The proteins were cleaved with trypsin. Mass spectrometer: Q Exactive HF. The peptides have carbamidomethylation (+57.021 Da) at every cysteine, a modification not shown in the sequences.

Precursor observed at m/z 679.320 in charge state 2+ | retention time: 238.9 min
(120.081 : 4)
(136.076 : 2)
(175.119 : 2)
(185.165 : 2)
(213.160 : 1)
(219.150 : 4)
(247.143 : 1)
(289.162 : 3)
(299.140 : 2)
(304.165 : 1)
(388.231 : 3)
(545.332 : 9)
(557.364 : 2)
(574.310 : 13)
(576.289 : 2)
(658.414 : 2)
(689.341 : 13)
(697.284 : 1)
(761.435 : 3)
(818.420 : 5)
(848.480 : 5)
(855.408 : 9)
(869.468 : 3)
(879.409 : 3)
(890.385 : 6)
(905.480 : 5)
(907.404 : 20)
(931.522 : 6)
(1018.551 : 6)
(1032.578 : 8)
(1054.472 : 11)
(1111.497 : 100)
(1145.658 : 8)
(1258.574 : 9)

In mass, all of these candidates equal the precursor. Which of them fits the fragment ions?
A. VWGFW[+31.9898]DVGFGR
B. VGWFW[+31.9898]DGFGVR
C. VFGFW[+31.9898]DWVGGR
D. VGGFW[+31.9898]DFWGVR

The peptide is VFGFW[+31.9898]DWVGGR (C). For the b and y ions, the match counts are 2 for A, 2 for B, 11 for C and 2 for D.

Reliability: probable
Fragment annotation: 120.081 imm F, 175.119 y1, 219.150 a2, 247.143 b2, 289.162 y3, 304.165 b3, 388.231 y4, 574.310 y5, 689.341 y6, 890.385 y7-NH3, 907.404 y7, 1054.472 y8, 1111.497 y9, 1258.574 y10